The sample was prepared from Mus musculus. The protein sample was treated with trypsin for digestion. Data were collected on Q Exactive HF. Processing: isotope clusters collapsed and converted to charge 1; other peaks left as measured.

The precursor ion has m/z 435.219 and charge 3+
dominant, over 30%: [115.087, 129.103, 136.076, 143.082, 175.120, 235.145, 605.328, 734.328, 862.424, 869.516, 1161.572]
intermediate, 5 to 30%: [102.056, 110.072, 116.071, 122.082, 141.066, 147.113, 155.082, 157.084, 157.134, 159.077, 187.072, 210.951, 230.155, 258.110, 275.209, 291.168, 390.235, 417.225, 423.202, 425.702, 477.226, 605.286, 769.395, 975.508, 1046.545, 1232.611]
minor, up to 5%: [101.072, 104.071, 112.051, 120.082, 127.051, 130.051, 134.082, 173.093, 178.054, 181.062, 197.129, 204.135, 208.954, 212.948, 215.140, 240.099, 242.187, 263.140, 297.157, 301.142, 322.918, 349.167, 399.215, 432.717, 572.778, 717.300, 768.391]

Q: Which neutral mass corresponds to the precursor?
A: Evaluating 3 × (m/z − 1.00728) gives 1302.635 Da.

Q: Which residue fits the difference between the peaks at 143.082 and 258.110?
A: The peaks are 115.028 apart, matching aspartate (D) with residue mass 115.027.

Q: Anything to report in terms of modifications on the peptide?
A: Reportable modification: yes; propionamide on C10.

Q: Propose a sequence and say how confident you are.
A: AADALKEQQC[+71.0371]R
ID confidence: 90%

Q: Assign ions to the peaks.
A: 862.42 -> y6, 115.09 -> a2, 734.33 -> y5, 1161.57 -> y9, 143.08 -> b2, 175.12 -> y1, 975.51 -> y7, 1046.55 -> y8, 605.29 -> y4, 159.08 -> AD-CO internal, 187.07 -> AD internal, 258.11 -> b3, 1232.61 -> y10, 477.23 -> y3, 423.20 -> y6-NH3++, 102.06 -> E immonium, 572.78 -> y9-NH3++, 240.10 -> b3-H2O, 101.07 -> Q immonium, 349.17 -> y2, 717.30 -> y5-NH3, 242.19 -> LK internal

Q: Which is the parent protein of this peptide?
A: Nuclear mitotic apparatus protein 1 (Numa1, E9Q7G0), residues 719 to 729.

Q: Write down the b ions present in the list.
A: b2 and b3.

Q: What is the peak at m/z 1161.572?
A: You are looking at y9 at m/z 1161.572, which corresponds to the last 9 residues (DALKEQQCR), charge 1+.